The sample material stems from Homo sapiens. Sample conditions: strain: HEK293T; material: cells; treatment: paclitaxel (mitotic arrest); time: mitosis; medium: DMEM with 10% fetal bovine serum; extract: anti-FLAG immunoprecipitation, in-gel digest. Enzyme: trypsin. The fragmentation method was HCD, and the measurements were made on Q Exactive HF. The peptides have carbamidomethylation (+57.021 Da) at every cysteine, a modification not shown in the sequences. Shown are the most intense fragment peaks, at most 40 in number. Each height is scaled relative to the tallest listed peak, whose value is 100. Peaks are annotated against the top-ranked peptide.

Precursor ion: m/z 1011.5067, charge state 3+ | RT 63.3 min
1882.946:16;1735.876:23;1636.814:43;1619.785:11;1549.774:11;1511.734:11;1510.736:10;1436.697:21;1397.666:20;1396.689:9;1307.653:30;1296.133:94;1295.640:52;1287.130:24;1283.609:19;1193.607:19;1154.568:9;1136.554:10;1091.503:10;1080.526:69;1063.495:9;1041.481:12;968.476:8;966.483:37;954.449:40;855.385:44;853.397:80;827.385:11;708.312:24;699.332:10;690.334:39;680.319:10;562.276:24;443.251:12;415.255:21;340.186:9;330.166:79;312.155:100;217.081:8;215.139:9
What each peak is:
mz,ion
562.28,y4
690.33,y5
853.40,y6
966.48,y7
1080.53,y8
1193.61,y9
1307.65,y10
1436.70,y11
1549.77,y12
1636.81,y13
1735.88,y14
1882.95,y15
1295.64,y21(2+)
330.17,b3
443.25,b4
1396.69,b12
1063.50,y8-NH3
1619.79,y13-NH3
312.16,b3-H2O
968.48,b17-NH3(2+)
415.26,a4
217.08,internal-SE
340.19,internal-EIP
708.31,internal-PIEACH
1296.13,y21(2+) 13C
Best hit: LSEIPIEACHFVSLENLNLYQNCIR
Assignment confidence: secure
Not ruled out: none found
Modifications: only the fixed ones; Elemental formula: C133H210N36O41S2; Precursor error: +2.9 ppm; Matched intensity: 77%; Bond coverage: 14 of 24; Protein's organism: Homo sapiens